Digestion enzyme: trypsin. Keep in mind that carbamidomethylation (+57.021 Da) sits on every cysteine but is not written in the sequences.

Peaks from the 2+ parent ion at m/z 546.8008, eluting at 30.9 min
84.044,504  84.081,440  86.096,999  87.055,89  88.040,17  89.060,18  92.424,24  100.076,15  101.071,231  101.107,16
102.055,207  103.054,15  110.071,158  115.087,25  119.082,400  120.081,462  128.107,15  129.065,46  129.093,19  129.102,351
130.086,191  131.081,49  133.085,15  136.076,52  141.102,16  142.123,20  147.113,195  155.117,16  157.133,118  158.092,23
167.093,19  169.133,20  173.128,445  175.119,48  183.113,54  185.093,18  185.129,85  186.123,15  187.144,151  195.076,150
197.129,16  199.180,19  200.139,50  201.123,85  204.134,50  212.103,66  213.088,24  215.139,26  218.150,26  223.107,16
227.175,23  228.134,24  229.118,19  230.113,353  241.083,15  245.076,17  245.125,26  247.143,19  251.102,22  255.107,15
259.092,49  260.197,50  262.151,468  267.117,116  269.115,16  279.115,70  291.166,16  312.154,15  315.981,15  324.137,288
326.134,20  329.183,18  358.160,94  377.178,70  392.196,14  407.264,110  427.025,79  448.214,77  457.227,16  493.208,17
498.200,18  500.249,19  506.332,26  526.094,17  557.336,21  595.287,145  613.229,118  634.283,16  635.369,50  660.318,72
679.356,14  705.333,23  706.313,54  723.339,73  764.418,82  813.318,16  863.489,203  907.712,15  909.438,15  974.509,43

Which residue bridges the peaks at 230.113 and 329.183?
Between the peaks lies a gap of 99.070, matching valine (V), for which the residue mass is 99.068.

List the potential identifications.
TQVEEVFLK (0.99)

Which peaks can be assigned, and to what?
84.044: immonium E-H2O, 84.081: immonium K-NH3, 86.096: immonium L/I, 101.071: immonium Q, 101.107: immonium K, 102.055: immonium E, 120.081: immonium F, 129.102: y1-H2O, 130.086: y1-NH3, 147.113: y1, 212.103: b2-H2O, 213.088: b2-NH3, 230.113: b2, 260.197: y2, 312.154: b3-NH3, 329.183: b3, 358.160: VEE internal, 407.264: y3, 457.227: VEEV internal, 506.332: y4, 635.369: y5, 764.418: y6, 863.489: y7, 974.509: y8-NH3

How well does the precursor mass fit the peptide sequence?
The calculated m/z comes out at 546.8004, for an error of +0.7 ppm.